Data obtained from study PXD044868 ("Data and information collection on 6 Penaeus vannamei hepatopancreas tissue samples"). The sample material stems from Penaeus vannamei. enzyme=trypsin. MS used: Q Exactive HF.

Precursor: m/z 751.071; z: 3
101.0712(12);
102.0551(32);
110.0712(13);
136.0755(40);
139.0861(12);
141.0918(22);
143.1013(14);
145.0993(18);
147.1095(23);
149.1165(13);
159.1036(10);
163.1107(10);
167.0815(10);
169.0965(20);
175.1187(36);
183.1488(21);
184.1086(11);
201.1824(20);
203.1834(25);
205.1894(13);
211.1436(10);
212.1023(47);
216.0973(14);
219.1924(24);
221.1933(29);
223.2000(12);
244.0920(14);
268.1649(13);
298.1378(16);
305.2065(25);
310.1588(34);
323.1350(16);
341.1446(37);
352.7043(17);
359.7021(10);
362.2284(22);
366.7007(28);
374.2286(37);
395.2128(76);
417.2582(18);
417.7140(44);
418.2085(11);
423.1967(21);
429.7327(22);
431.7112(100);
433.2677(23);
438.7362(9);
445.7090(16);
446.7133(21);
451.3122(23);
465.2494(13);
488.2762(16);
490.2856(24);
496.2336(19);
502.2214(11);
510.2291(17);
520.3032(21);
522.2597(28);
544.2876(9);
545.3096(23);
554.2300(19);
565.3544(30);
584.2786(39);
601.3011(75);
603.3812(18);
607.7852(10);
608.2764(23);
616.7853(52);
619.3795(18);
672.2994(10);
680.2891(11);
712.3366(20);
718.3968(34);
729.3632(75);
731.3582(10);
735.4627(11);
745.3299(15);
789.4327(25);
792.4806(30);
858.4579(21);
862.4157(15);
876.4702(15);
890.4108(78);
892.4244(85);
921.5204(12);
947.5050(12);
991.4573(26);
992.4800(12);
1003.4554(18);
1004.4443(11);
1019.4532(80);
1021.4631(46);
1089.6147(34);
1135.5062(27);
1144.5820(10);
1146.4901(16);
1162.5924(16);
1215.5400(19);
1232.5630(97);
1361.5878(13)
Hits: {"(itraq8)-GGALDASASQPAEGGINK(itraq8)": "good, 90%"}
Modifications: an iTRAQ 8-plex tag on the N-terminus and an iTRAQ 8-plex tag on K18
Elemental formula: C81[13C]14H159N27[15N]2O33
Monoisotopic mass: 2250.2065 Da
Intensity explained: 17%
Bond coverage: 13 of 17
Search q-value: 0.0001
Residues whose order the peaks leave open: G2-A3, S9-Q10, P11-A12, G15-I16
Explained peaks:
- immonium Q, 101.0712
- immonium E, 102.0551
- b1, 362.2284
- y1, 451.3122
- y7-NH3^2, 488.2762
- b3, 490.2856
- y8^2, 545.3096
- y2, 565.3544
- b4, 603.3812
- b5, 718.3968
- y4, 735.4627
- b6, 789.4327
- y5, 792.4806
- b7-H2O, 858.4579
- b7, 876.4702
- y6, 921.5204
- b8, 947.5050
- y8, 1089.6147
- b10-H2O, 1144.5820
- b10, 1162.5924